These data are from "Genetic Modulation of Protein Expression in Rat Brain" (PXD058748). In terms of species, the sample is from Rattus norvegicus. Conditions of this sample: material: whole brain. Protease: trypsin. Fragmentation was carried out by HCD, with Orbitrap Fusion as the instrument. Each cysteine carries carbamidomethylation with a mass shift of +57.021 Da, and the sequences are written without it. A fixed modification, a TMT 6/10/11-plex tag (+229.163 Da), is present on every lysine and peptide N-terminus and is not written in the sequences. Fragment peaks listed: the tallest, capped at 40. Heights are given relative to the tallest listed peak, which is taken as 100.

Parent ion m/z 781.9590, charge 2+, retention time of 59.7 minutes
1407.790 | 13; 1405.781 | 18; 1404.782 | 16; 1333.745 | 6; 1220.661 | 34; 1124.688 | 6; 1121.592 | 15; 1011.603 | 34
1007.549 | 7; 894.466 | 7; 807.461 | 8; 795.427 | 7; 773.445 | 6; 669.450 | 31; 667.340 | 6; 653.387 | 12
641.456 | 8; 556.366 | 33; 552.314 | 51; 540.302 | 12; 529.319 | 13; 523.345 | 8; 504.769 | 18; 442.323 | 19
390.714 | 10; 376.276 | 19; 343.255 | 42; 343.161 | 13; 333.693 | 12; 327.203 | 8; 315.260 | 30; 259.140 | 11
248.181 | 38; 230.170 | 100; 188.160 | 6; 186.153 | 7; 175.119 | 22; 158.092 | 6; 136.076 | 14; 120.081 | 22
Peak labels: 175.119 y_1 +R | 552.314 y_4 +LYT | 667.340 y_5 +D | 894.466 y_7 +LN | 1007.549 y_8 +L | 1121.592 y_9 +N | 1220.661 y_10 +V | 343.255 b_1 +I | 442.323 b_2 +V | 556.366 b_3 +N | 669.450 b_4 +L | 1011.603 b_7 +LND | 1124.688 b_8 +L | 158.092 y_1-NH3 | 259.140 y_2-NH3 | 315.260 a_1 | 641.456 a_4 | 773.445 precursor-NH3(2+) | 327.203 VNL internal | 343.161 LND internal | 136.076 immonium Y | 230.170 tag ion
Proposed sequence: IVNLLNDLYTR
Confidence in the match: 99%
Chemical formula: C68[13C]4H120N17[15N]O20; Cleavages seen: 8 of 10; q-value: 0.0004; Source protein: Guanylate cyclase soluble subunit beta-1 (Gucy1b1, P20595)